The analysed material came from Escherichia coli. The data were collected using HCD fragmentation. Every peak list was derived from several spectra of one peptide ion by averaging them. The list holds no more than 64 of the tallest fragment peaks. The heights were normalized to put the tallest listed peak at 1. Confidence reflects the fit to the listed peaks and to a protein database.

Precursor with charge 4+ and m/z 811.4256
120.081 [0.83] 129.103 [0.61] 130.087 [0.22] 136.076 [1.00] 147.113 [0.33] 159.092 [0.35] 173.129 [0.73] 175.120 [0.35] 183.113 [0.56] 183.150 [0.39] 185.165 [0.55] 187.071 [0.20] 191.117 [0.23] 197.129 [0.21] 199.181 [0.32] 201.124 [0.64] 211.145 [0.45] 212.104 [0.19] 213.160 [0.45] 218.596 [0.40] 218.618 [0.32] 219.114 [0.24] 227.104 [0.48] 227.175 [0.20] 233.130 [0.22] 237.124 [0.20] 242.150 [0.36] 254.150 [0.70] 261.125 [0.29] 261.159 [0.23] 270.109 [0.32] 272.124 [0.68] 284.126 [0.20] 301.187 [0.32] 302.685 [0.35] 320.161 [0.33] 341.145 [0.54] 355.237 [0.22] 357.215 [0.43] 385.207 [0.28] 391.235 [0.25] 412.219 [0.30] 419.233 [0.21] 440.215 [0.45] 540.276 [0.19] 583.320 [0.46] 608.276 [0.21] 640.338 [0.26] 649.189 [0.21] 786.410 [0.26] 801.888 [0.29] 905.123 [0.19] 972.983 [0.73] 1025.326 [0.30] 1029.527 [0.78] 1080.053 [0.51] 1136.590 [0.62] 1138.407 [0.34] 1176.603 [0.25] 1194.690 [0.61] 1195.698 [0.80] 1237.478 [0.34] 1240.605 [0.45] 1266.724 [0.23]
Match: VTAFLPENVLTIGGQFQHAELRDDSATGKK 0.60; or something unlisted 0.40
Peak annotations: {"imm F": 120.08, "y1-H2O": 129.10, "y1-NH3": 130.09, "y1": 147.11, "a2": 173.13, "b2-H2O": 183.11, "b2": 201.12, "b3-H2O": 254.15, "int. TAF": 320.16, "int. PEN": 341.15, "a4": 391.24, "b4": 419.23, "int. PENV": 440.22, "y18++": 972.98, "y19++": 1029.53, "y20++": 1080.05, "y21++": 1136.59}